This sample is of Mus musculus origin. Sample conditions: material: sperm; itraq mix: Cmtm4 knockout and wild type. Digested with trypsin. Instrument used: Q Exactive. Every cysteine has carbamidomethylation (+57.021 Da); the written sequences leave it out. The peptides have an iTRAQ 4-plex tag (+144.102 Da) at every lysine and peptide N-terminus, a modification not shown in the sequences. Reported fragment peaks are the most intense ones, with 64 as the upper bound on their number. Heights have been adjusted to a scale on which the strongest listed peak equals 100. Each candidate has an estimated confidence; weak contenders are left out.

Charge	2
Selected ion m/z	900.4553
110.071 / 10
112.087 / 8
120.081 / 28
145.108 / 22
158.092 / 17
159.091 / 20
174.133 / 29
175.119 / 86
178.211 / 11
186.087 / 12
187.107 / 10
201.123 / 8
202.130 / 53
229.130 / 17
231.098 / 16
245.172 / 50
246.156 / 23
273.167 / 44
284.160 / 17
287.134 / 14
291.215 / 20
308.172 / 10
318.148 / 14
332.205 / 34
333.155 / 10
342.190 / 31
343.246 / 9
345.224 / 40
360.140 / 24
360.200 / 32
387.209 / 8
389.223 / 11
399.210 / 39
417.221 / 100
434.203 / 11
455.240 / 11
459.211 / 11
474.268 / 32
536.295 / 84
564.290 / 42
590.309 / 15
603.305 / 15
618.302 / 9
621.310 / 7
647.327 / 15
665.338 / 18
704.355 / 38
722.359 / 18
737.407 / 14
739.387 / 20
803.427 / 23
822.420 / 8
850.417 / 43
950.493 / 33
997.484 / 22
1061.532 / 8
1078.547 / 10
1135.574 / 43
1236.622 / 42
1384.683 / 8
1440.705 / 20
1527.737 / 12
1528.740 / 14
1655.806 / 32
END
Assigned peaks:
- imm(R-NH3), 112.09
- imm(F), 120.08
- intact tag, 145.11
- y1-NH3, 158.09
- a1, 174.13
- y1, 175.12
- internal GQ, 186.09
- internal VT, 201.12
- b1, 202.13
- y2-NH3, 229.13
- internal TE, 231.10
- a2, 245.17
- y2, 246.16
- b2, 273.17
- internal TGQ, 287.13
- a3, 332.21
- internal GQF, 333.16
- b3-H2O, 342.19
- y3, 345.22
- internal TEE, 360.14
- b3, 360.20
- a4, 389.22
- b4-H2O, 399.21
- b4, 417.22
- internal FTGQ, 434.20
- internal VTEE, 459.21
- y4, 474.27
- a5, 536.30
- b5, 564.29
- y5, 603.31
- b6-H2O, 647.33
- b6, 665.34
- y6, 704.36
- b7, 722.36
- y7, 803.43
- a8, 822.42
- b8, 850.42
- y8, 950.49
- b9, 997.48
- y9-NH3, 1061.53
- y9, 1078.55
- y10, 1135.57
- y11, 1236.62
- y13, 1440.71
- y14, 1527.74
- y14 iso1, 1528.74
Ranked matches: {"GASGFTGQFVTEEVAR": "almost certain"}
Modified residues: only the fixed ones
Chemical formula: C76[13C]3H122N21[15N]O26
Monoisotopic mass: 1798.8972 Da
Precursor error: -0.6 ppm
Explained intensity: 84%
Bonds covered: 15 of 15
From protein: Saccharopine dehydrogenase-like oxidoreductase (Sccpdh, Q8R127)
Neutral mass: 1798.896 Da
Termini: one end was not made by the enzyme
Order taken from the database: none